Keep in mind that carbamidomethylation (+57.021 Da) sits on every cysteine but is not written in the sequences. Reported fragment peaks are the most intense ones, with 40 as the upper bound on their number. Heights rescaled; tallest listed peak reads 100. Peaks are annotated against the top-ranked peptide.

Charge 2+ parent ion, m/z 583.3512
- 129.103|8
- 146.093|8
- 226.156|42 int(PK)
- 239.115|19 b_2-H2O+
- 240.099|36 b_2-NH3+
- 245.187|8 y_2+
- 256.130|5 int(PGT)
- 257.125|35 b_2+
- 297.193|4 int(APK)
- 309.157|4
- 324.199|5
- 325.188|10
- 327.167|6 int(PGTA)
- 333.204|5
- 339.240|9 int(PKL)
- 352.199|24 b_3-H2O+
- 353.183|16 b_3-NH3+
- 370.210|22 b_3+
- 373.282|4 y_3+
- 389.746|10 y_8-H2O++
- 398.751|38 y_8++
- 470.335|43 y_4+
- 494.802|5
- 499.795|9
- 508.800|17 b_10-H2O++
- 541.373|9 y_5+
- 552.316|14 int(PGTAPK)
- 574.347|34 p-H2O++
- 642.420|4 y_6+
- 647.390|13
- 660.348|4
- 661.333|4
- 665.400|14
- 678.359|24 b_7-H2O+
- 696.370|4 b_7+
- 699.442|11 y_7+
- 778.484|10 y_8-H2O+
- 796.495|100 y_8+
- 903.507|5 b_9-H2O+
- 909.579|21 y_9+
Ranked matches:
1) QQLPGTAPKLL 99%
PTMs: none | Molecular formula: C53H92N14O15 | Monoisotopic mass: 1164.6867 Da | Precursor error: +1.0 ppm | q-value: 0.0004 | Observed mass: 1164.688 Da | Order not fixed by the main ion series: none

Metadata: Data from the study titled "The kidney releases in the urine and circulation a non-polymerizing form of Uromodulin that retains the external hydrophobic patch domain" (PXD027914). The sample analysed here came from Homo sapiens. Sample details: method: Orbitrap Fusion Lumos, chymotrypsin digest, EThcD. Protein digestion was performed with chymotrypsin. For these spectra the fragmentation method was HCD.